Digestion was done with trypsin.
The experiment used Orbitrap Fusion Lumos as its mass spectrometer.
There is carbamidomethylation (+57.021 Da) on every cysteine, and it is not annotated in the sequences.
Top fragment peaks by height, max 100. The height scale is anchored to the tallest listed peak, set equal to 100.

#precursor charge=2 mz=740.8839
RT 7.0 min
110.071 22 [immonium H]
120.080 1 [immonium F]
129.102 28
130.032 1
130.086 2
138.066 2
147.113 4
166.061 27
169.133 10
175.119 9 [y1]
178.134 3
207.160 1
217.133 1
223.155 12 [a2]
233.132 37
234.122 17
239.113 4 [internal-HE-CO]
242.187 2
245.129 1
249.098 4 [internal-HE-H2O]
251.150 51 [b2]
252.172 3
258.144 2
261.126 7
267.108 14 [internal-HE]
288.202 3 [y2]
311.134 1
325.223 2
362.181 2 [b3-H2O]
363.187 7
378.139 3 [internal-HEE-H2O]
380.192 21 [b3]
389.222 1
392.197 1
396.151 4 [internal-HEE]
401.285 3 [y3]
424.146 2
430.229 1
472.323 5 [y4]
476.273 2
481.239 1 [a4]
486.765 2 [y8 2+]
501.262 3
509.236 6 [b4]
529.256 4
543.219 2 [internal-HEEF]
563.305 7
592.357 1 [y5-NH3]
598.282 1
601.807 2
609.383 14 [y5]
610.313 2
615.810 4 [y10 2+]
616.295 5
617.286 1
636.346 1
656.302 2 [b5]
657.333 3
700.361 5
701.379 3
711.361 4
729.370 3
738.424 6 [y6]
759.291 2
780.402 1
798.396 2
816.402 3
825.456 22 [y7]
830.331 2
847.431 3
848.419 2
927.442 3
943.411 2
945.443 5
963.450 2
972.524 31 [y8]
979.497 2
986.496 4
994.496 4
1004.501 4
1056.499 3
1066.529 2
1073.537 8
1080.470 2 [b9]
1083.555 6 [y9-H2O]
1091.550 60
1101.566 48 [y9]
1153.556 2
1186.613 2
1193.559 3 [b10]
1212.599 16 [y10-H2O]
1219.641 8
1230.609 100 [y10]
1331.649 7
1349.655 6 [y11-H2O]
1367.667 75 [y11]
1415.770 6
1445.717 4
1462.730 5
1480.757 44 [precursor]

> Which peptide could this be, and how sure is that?
IHEEFSEHALLR
How sure: 99%
Alternative assignments: none

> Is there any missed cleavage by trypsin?
Count: 0.

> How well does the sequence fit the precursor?
Compared with the calculated m/z (740.8808), the error amounts to +4.2 ppm.

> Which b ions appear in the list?
b2, b3, b4, b5, b9 and b10.